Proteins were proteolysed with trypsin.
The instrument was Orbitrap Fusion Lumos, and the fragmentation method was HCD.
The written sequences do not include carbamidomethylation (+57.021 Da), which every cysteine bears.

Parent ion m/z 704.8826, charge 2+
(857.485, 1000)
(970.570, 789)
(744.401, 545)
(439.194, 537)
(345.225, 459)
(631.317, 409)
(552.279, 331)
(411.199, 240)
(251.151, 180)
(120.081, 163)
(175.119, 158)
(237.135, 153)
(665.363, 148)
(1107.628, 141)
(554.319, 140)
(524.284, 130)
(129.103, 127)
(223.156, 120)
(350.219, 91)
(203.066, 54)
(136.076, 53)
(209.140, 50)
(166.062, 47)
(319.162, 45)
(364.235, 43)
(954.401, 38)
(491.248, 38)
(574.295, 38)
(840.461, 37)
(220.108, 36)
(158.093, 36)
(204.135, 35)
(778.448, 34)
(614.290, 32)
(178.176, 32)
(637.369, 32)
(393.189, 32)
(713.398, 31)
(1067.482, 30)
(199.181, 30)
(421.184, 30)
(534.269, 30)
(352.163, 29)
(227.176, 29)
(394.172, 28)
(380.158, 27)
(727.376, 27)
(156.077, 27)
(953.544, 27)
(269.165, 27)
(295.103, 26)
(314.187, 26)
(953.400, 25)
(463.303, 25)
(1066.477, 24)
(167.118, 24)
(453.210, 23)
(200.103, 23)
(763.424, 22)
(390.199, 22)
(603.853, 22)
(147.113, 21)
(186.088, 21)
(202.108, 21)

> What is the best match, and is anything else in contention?
- SDVHLLLGNDGLR | high, 99%

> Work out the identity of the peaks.
158.093 -> y1-NH3, 175.119 -> y1, 199.181 -> internal LL-CO, 203.066 -> b2, 209.140 -> internal VH-CO, 223.156 -> internal HL-CO, 227.176 -> internal LL, 237.135 -> internal VH, 251.151 -> internal HL, 345.225 -> y3, 350.219 -> internal VHL, 352.163 -> internal DVH, 364.235 -> internal HLL, 411.199 -> a4, 421.184 -> b4-H2O, 439.194 -> b4, 463.303 -> internal VHLL, 524.284 -> a5, 534.269 -> b5-H2O, 552.279 -> b5, 554.319 -> y10²⁺, 574.295 -> y5, 603.853 -> y11²⁺, 614.290 -> y6-NH3, 631.317 -> y6, 637.369 -> a6, 665.363 -> b6, 727.376 -> y7-NH3, 744.401 -> y7, 778.448 -> b7, 840.461 -> y8-NH3, 857.485 -> y8, 953.544 -> y9-NH3, 970.570 -> y9, 1107.628 -> y10

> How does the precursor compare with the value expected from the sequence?
The calculated m/z is 704.8808, so the error is +2.6 ppm.